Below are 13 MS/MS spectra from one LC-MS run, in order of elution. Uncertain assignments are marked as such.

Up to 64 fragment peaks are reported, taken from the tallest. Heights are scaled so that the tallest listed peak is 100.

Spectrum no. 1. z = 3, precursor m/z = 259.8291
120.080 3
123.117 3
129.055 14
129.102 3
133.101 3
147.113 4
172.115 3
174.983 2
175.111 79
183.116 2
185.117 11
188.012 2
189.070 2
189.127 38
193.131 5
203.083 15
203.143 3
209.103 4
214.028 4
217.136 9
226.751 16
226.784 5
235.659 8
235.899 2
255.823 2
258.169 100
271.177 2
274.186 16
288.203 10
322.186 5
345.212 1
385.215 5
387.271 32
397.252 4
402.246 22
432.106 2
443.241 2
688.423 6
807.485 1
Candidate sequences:
#1 AHIAPLR, 0.35
#2 something unlisted, 0.65
Peak annotations: 193.131 [y3++] | 209.103 [b2] | 271.177 [y2-NH3] | 288.203 [y2] | 322.186 [b3] | 345.212 [y6-NH3++]

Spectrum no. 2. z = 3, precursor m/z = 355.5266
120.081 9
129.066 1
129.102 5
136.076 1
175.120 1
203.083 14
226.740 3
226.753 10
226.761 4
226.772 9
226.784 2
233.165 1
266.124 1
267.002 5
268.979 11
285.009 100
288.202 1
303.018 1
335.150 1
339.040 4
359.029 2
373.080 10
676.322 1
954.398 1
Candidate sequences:
#1 FIKAGNVC(+57.02)R, 0.70
#2 something unlisted, 0.30
Peak annotations: 120.081 [F immonium] | 175.120 [y1] | 233.165 [a2] | 266.124 [y4-NH3++] | 335.150 [y2] | 676.322 [y6]

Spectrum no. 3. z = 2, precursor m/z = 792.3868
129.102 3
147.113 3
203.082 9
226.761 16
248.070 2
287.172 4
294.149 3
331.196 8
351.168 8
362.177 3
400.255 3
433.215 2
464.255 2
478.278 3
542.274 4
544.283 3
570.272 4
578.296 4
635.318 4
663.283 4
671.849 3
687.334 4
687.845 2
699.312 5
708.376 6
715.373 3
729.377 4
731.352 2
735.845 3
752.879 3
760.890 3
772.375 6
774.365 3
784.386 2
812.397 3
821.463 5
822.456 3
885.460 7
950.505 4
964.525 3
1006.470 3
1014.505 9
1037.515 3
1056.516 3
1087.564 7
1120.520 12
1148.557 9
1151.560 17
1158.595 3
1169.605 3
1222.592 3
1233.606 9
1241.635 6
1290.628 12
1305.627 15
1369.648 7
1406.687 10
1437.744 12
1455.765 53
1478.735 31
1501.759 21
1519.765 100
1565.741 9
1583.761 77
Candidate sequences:
#1 VIMAHEMGHNLGM(+15.99)K, 0.30
#2 something unlisted, 0.70
Peak annotations: 129.102 [y1-H2O] | 147.113 [y1] | 287.172 [y3-CH4SO] | 294.149 [y2] | 351.168 [y3] | 400.255 [y4-CH4SO] | 464.255 [y4] | 578.296 [y5] | 708.376 [y7-CH4SO] | 772.375 [y7] | 1006.470 [b9] | 1120.520 [b10] | 1233.606 [b11] | 1290.628 [b12] | 1583.761 [parent]

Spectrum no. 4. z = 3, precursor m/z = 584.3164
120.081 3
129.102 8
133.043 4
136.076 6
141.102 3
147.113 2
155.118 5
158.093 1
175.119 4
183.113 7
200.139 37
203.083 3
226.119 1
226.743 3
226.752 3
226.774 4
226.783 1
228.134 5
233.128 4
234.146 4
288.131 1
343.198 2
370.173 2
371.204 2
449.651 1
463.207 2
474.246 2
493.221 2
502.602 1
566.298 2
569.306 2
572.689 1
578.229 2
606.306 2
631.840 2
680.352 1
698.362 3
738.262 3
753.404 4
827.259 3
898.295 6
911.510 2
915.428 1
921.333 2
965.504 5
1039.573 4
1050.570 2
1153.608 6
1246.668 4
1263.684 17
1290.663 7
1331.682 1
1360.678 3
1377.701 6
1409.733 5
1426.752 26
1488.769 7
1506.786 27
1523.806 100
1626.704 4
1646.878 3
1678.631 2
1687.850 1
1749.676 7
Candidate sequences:
#1 NLPYGRPQVLQNHSK, 0.99
Peak annotations: 129.102 [y1-H2O] | 136.076 [Y immonium] | 147.113 [y1] | 200.139 [a2] | 226.119 [internal-PQ] | 228.134 [b2] | 234.146 [y2] | 371.204 [y3] | 474.246 [internal-PYGR] | 753.404 [y13-H2O++] | 1050.570 [y9] | 1246.668 [y11-NH3] | 1263.684 [y11] | 1409.733 [y12-NH3] | 1426.752 [y12] | 1506.786 [y13-NH3] | 1523.806 [y13]

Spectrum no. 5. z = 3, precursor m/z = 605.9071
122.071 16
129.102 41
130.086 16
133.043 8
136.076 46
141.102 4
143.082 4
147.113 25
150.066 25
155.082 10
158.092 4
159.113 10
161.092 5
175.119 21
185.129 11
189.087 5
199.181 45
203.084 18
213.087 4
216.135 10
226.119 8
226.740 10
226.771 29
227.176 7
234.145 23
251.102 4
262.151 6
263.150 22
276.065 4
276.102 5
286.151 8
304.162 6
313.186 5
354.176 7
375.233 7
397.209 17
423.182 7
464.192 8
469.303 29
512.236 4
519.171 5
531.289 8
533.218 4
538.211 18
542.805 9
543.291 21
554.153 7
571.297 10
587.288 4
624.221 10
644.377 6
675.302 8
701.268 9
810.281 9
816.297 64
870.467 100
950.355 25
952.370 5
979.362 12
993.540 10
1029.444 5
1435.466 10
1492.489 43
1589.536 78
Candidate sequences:
#1 LIPGAQC(+57.02)EDGEC(+57.02)C(+57.02)ER and a sodium ion in place of a proton (+21.982 Da), position not fixed by the fragments, 0.90
Peak annotations: 133.043 [C(cam) immonium] | 158.092 [y1-NH3] | 175.119 [y1] | 199.181 [a2] | 226.119 [internal-PGA] | 227.176 [b2] | 286.151 [y2-H2O] | 304.162 [y2] | 354.176 [internal-PGAQ] | 464.192 [y3] | 624.221 [y4] | 810.281 [y6] | 1435.466 [y11] | 1492.489 [y12] | 1589.536 [y13]

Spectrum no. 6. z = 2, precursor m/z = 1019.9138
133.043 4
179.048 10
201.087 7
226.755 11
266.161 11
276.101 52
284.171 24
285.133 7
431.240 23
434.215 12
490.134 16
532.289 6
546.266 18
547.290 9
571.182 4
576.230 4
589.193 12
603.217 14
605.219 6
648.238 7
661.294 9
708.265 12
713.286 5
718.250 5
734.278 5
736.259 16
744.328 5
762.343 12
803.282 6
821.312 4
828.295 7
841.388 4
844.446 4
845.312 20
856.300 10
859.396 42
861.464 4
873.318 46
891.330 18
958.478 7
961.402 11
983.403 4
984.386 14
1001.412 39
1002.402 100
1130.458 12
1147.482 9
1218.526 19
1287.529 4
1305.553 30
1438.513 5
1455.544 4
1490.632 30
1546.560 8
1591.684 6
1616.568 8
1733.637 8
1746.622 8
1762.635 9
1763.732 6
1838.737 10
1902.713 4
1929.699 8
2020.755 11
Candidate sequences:
#1 AESC(+57.02)TGQSAQC(+57.02)PTDDFHK, 0.99
Peak annotations: 133.043 [C(cam) immonium] | 201.087 [b2] | 266.161 [y2-H2O] | 284.171 [y2] | 285.133 [internal-FH] | 431.240 [y3] | 546.266 [y4] | 576.230 [internal-PTDDF] | 661.294 [y5] | 713.286 [internal-PTDDFH] | 734.278 [b7] | 744.328 [y6-H2O] | 762.343 [y6] | 821.312 [b8] | 841.388 [y7-H2O] | 859.396 [y7] | 984.386 [y17++] | 1001.412 [y8-H2O] | 1002.402 [b10-H2O] | 1130.458 [y9-NH3] | 1147.482 [y9] | 1218.526 [y10] | 1287.529 [y11-H2O] | 1305.553 [y11] | 1490.632 [y13] | 1591.684 [y14] | 1838.737 [y16]

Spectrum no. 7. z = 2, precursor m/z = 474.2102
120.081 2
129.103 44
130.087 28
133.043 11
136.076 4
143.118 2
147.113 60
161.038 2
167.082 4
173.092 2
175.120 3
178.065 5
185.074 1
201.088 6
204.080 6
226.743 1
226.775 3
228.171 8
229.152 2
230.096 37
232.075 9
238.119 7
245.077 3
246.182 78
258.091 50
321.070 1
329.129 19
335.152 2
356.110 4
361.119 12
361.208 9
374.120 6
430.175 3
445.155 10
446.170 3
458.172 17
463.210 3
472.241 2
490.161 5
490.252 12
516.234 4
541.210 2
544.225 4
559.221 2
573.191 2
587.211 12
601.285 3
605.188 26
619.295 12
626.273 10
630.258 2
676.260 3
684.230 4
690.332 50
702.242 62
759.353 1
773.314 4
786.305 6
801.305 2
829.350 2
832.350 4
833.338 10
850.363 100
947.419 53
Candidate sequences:
#1 PC(+57.02)AEEDVK, 0.99
Peak annotations: 129.103 [y1-H2O] | 130.087 [y1-NH3] | 133.043 [C(cam) immonium] | 147.113 [y1] | 173.092 [internal-AE-CO] | 201.088 [internal-AE] | 204.080 [internal-C(+57.02)A-CO] | 228.171 [y2-H2O] | 229.152 [y2-NH3] | 230.096 [a2] | 232.075 [internal-C(+57.02)A] | 245.077 [internal-ED] | 246.182 [y2] | 258.091 [b2] | 329.129 [b3] | 356.110 [internal-EED-H2O] | 361.119 [internal-C(+57.02)AE] | 361.208 [y3] | 374.120 [internal-EED] | 430.175 [a4] | 445.155 [internal-AEED] | 458.172 [b4] | 472.241 [y4-H2O] | 490.161 [internal-C(+57.02)AEE] | 490.252 [y4] | 559.221 [a5] | 587.211 [b5] | 601.285 [y5-H2O] | 619.295 [y5] | 684.230 [b6-H2O] | 690.332 [y6] | 702.242 [b6] | 773.314 [a7] | 801.305 [b7] | 832.350 [y7-H2O] | 833.338 [y7-NH3] | 850.363 [y7] | 947.419 [parent]

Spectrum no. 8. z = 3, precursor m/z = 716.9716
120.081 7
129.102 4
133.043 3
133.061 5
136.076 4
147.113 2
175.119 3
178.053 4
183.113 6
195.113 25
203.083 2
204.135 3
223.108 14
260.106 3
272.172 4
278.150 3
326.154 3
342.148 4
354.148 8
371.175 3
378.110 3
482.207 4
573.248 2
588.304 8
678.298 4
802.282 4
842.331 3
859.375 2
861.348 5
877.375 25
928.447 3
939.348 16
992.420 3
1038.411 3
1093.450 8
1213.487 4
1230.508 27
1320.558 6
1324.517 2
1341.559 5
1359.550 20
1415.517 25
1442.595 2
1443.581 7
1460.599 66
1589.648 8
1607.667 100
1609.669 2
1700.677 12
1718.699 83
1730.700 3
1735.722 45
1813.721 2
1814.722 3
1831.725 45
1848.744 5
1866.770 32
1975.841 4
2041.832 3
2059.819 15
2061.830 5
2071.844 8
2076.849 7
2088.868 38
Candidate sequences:
#1 ARGDNPDDRC(+57.02)TGQSADC(+57.02)PR via the M+1 peak, 0.30
#2 something unlisted, 0.70
Peak annotations: 133.043 [C(cam) immonium] | 175.119 [y1] | 272.172 [y2] | 1443.581 [b13] | 1730.700 [y15-H2O] | 2059.819 [y18-NH3] | 2076.849 [y18]

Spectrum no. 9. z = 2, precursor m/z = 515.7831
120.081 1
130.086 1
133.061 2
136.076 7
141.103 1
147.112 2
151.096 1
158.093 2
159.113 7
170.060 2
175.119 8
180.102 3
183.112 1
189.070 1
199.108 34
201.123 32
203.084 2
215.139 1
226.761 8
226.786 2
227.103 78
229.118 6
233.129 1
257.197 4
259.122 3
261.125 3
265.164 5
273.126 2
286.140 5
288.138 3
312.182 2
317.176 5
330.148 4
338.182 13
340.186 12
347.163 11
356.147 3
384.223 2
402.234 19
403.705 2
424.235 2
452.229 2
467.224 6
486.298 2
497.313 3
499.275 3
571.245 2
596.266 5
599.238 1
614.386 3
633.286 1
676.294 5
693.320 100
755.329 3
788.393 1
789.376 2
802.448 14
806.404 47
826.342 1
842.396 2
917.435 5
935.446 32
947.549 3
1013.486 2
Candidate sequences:
#1 DIGMVLPGTK, 0.65
#2 something unlisted, 0.35
Peak annotations: 130.086 [y1-NH3] | 147.112 [y1] | 201.123 [a2] | 229.118 [b2] | 286.140 [b3] | 384.223 [y4-H2O] | 402.234 [y4] | 497.313 [y5-H2O] | 614.386 [y6] | 802.448 [y8]

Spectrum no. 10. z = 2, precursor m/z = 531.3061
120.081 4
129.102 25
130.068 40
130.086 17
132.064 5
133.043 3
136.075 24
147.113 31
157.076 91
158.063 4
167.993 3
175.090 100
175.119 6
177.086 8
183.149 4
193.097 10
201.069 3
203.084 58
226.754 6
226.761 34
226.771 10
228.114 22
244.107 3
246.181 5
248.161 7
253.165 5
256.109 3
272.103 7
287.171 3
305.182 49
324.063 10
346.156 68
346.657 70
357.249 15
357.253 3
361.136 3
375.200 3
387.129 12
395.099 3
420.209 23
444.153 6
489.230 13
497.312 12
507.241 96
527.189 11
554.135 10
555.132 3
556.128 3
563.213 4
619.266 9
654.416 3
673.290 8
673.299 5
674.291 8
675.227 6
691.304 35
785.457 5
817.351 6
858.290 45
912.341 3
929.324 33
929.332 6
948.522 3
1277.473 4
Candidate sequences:
#1 IYMSPIPLK, 0.85
#2 something unlisted, 0.15
Peak annotations: 129.102 [y1-H2O] | 130.086 [y1-NH3] | 136.075 [Y immonium] | 147.113 [y1] | 357.249 [y3] | 654.416 [y6] | 785.457 [y7] | 948.522 [y8]

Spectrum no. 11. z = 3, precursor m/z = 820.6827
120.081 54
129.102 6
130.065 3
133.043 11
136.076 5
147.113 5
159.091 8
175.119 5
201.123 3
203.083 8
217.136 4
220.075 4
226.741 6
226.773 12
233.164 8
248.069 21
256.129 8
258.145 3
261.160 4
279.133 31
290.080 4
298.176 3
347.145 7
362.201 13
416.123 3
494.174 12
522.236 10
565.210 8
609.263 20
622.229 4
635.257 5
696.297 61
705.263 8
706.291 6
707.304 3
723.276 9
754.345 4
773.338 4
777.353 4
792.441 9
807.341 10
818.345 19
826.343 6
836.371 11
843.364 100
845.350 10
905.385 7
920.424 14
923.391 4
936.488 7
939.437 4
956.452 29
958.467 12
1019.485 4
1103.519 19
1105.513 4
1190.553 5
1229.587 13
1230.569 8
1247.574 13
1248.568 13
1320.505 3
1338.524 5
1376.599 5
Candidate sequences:
#1 SC(+57.02)VM(+15.99)AGTLSC(+57.02)EGSFLFSSC(+57.02)SQK via the M+1 peak, 0.99
Peak annotations: 120.081 [F immonium] | 129.102 [y1-H2O] | 133.043 [C(cam) immonium] | 147.113 [y1] | 201.123 [internal-LS] | 220.075 [a2] | 233.164 [internal-FL-CO] | 248.069 [b2] | 258.145 [y2-NH3] | 261.160 [internal-FL] | 290.080 [internal-C(+57.02)E] | 347.145 [b3] | 362.201 [y3] | 494.174 [b4] | 522.236 [y4] | 565.210 [b5] | 609.263 [y5] | 622.229 [b6] | 696.297 [y6] | 705.263 [b7-H2O] | 723.276 [b7] | 818.345 [b8-H2O] | 826.343 [y7-NH3] | 836.371 [b8] | 843.364 [y7] | 905.385 [b9-H2O] | 923.391 [b9] | 939.437 [y8-NH3] | 956.452 [y8] | 1103.519 [y9] | 1190.553 [y10] | 1230.569 [y11-NH3] | 1247.574 [y11] | 1248.568 [y11 iso1] | 1338.524 [b13-H2O] | 1376.599 [y12]

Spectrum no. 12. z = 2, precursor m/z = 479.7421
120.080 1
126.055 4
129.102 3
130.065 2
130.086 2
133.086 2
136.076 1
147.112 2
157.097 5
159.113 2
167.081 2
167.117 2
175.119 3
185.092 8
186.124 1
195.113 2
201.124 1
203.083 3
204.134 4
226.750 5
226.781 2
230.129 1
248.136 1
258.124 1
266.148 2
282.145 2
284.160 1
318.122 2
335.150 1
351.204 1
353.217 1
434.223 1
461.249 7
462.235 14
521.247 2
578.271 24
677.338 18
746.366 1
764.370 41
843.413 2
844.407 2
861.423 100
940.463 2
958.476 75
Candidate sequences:
#1 PPSVGSVC(+57.02)R, 0.99
Peak annotations: 129.102 [internal-VG-CO] | 157.097 [internal-VG] | 167.081 [internal-PS-H2O] | 167.117 [a2] | 175.119 [y1] | 185.092 [internal-PS] | 195.113 [b2] | 266.148 [internal-PSV-H2O] | 282.145 [b3] | 284.160 [internal-PSV] | 318.122 [y2-NH3] | 335.150 [y2] | 434.223 [y3] | 521.247 [y4] | 578.271 [y5] | 677.338 [y6] | 746.366 [y7-H2O] | 764.370 [y7] | 843.413 [y8-H2O] | 861.423 [y8] | 958.476 [parent]

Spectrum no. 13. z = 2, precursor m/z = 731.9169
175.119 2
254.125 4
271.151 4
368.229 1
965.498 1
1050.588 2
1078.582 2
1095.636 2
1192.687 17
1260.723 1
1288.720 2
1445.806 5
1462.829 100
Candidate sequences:
#1 NRPPC(+57.02)ILNIPLR, 0.90
Peak annotations: 175.119 [y1] | 254.125 [b2-NH3] | 271.151 [b2] | 368.229 [y3-NH3] | 965.498 [b8] | 1050.588 [a9] | 1078.582 [b9] | 1095.636 [y9] | 1192.687 [y10] | 1260.723 [a11] | 1288.720 [b11] | 1462.829 [parent]

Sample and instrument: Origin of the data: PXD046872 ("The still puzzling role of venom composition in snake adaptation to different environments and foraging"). Venoms from five sympatric pit viper species (Bothrocophias hyoprora, Bothrops taeniatus, Bothrops bilineatus smaragdinus, Bothrops brazili, Bothrops atrox) collected in the wild in the Amazon rainforest were compared. The aim was to see whether venom composition relates to arboreal versus terrestrial habitat or to species dispersal. Venom gland transcriptomes served as the database for shotgun proteomics of venoms pooled per species, each injected three times. Sample conditions: material: venom (pooled per species); extract: in-solution tryptic digest (FASP); setting: wild-caught, Amazon rainforest. The digestion used trypsin. Acquisition was done on Orbitrap Exploris 480.